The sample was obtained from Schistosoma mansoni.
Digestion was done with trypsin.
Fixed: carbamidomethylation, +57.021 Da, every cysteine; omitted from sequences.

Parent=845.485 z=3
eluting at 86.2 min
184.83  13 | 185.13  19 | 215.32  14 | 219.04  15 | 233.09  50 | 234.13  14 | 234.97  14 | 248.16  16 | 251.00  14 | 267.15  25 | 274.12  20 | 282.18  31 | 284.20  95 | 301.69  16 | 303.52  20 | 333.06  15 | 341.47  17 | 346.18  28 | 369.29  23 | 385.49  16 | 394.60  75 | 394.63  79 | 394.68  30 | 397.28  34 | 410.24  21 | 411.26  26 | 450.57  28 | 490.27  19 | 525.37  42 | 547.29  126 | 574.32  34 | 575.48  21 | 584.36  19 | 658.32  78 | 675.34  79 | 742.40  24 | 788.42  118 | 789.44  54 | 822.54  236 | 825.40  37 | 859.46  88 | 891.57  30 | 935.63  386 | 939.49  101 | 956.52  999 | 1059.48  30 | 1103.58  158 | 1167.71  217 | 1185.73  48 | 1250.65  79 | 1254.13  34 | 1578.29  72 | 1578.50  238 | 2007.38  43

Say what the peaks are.
ion	m/z
y2 +TK	248.16
y4 +NQ	490.27
y5 +G	547.29
y6 +Q	675.34
y7 +L	788.42
y8 +A	859.46
y9 +P	956.52
y10 +F	1103.58
y11 +F	1250.65
b3 +LGL	284.20
b4 +L	397.28
b5 +K	525.37
b8 +PSL	822.54
b9 +I	935.63
b11 +YS	1185.73
y6-17	658.32
y9-17	939.49
b11-18	1167.71
b11-18(2+)	584.36
a4	369.29
int AL	185.13
int PAL	282.18
int PALQ	410.24
int PSLI	411.26
int PSLIY	574.32

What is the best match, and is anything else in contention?
LGLLKPSLIYSVFFPALQGNQTK
Reliability: almost certain, 99%

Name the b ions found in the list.
b3, b4, b5, b8, b9 and b11.